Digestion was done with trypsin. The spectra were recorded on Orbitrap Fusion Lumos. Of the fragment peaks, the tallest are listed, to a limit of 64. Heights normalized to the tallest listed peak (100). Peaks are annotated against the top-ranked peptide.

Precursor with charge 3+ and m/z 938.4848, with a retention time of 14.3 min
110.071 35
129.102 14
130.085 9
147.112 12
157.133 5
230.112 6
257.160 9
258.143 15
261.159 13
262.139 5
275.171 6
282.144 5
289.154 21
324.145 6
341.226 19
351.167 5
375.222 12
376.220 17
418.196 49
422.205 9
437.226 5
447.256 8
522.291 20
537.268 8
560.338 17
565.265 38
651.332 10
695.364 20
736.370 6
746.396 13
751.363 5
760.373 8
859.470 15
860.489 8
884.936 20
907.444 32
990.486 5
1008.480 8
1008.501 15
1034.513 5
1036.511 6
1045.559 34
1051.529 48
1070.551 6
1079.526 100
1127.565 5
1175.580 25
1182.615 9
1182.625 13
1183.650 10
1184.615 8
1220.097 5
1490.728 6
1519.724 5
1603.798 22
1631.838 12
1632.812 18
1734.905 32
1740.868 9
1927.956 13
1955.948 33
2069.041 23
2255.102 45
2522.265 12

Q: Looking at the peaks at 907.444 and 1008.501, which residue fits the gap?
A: Difference 101.057, in line with threonine (T) (residue mass 101.048).

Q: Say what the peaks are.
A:
immonium H 110.071
y_1-H2O 129.102
y_1-NH3 130.085
y_1 147.112
a_2 157.133
internal TQ 230.112
y_2-H2O 257.160
y_2-NH3 258.143
y_2 275.171
internal PPS 282.144
internal HW 324.145
b_3 341.226
y_3 376.220
internal LHW 437.226
y_4 447.256
y_5 560.338
b_6 695.364
y_7 746.396
b_15-NH3++ 751.363
b_17++ 884.936
b_8 907.444
b_9-H2O 990.486
b_9 1008.501
b_19++ 1034.513
y_9 1045.559
y_20-NH3++ 1051.529
b_10 1079.526
b_21++ 1127.565
b_22-NH3++ 1175.580
y_10 1182.625
b_16 1631.838
y_16 1734.905
b_24-NH3 2522.265

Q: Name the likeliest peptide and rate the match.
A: AIRPPC[+57.0215]PDTAPPSSALHWLADLATQK
Certainty: very high